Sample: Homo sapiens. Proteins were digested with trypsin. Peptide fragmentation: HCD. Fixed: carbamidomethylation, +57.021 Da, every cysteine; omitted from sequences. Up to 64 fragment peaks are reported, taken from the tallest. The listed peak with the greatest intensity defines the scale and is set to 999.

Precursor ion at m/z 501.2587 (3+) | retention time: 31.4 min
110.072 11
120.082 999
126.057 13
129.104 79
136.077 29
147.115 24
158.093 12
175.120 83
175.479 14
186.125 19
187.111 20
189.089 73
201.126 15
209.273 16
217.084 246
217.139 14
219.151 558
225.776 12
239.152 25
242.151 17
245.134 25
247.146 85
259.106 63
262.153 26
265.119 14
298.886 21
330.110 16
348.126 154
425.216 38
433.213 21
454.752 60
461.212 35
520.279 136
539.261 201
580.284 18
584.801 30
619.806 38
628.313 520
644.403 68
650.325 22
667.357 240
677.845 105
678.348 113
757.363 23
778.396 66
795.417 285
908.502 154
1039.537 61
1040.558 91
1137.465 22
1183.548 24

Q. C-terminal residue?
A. R = arginine.

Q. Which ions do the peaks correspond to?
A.
mz,ion
120.082,imm(F)
136.077,imm(Y)
158.093,y(1)-NH3+
175.120,y(1)+
187.111,internal-VS
189.089,internal-SE-CO
217.084,internal-SE
217.139,internal-ML-CO
219.151,a(2)+
242.151,internal-LQ
245.134,internal-ML
247.146,b(2)+
262.153,y(2)+
348.126,internal-SEM
425.216,y(3)+
454.752,y(7)++
461.212,internal-SEML
520.279,y(8)++
539.261,y(4)+
584.801,y(9)++
619.806,y(10)-NH3++
628.313,y(10)++
650.325,y(5)-NH3+
667.357,y(5)+
677.845,y(11)++
678.348,y(11)++ M+1
778.396,y(6)-NH3+
795.417,y(6)+
908.502,y(7)+
1039.537,y(8)+

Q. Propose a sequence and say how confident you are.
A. FVSEMLQKNYSR 99%

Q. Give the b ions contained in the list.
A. b2.

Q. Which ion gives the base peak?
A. That peak, m/z 120.082, is imm(F): the immonium ion of phenylalanine.

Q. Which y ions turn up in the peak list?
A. y1, y2, y3, y4, y5, y6, y7, y8, y9, y10 and y11.